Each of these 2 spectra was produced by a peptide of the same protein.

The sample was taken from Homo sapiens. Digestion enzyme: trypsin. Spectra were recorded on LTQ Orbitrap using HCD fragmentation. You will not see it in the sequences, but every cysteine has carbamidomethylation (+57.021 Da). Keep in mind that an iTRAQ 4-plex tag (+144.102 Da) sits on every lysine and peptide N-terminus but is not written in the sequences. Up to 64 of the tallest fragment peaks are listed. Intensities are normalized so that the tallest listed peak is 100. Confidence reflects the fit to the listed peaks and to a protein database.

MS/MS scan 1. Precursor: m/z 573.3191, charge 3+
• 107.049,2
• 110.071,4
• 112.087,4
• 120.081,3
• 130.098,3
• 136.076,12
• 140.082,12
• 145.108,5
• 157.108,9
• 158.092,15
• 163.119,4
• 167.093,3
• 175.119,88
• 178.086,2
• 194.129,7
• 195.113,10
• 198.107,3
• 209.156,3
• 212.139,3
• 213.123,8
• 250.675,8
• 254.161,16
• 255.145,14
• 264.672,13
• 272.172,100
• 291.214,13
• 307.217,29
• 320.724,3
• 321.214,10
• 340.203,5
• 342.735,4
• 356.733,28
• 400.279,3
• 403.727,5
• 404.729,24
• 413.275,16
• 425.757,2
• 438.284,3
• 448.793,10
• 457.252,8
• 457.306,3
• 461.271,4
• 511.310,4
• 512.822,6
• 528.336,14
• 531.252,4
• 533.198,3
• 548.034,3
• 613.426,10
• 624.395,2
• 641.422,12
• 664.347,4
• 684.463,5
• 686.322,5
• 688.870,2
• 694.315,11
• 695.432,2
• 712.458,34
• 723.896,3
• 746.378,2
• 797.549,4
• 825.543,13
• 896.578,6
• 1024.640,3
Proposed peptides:
1) RVQIALAQYSGDPR (confidence 0.99)
Peak annotations:
112.087 → imm(R-NH3)
136.076 → imm(Y)
145.108 → intact tag
157.108 → y1-H2O
158.092 → y1-NH3
175.119 → y1
254.161 → y2-H2O
255.145 → y2-NH3
264.672 → b3++
272.172 → y2
321.214 → b4++
356.733 → b5++
400.279 → b2
413.275 → b6++
448.793 → b7++
511.310 → b3-NH3
512.822 → b8++
528.336 → b3
531.252 → y5
613.426 → a4
624.395 → b4-NH3
641.422 → b4
684.463 → a5
694.315 → y6
695.432 → b5-NH3
712.458 → b5
723.896 → b12++
797.549 → a6
825.543 → b6
896.578 → b7
1024.640 → b8

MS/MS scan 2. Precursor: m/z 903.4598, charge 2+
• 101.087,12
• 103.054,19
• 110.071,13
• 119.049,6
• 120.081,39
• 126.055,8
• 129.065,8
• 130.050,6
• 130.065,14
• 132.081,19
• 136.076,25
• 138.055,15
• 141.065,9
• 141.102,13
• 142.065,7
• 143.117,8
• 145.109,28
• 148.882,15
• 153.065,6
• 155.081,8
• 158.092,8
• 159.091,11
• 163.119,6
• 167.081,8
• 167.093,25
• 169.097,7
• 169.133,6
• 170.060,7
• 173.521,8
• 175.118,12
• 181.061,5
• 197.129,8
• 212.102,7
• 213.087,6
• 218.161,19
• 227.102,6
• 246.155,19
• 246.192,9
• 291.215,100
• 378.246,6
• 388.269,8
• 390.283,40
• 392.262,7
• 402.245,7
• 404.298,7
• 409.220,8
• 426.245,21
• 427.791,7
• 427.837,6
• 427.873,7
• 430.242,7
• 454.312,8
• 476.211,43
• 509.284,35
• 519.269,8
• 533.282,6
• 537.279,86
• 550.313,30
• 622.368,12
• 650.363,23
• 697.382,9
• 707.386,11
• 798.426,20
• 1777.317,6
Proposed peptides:
1) TYQIGWDTFCVK (confidence 0.99)
Peak annotations:
120.081 → imm(F)
136.076 → imm(Y)
145.109 → intact tag
159.091 → imm(W)
218.161 → a1
246.155 → b1
291.215 → y1
390.283 → y2
409.220 → b2
509.284 → a3
519.269 → b3-H2O
533.282 → y3-NH3
537.279 → b3
550.313 → y3
622.368 → a4
650.363 → b4
697.382 → y4
707.386 → b5
798.426 → y5

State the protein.
Collagen alpha-1(XII) chain (COL12A1, Q99715).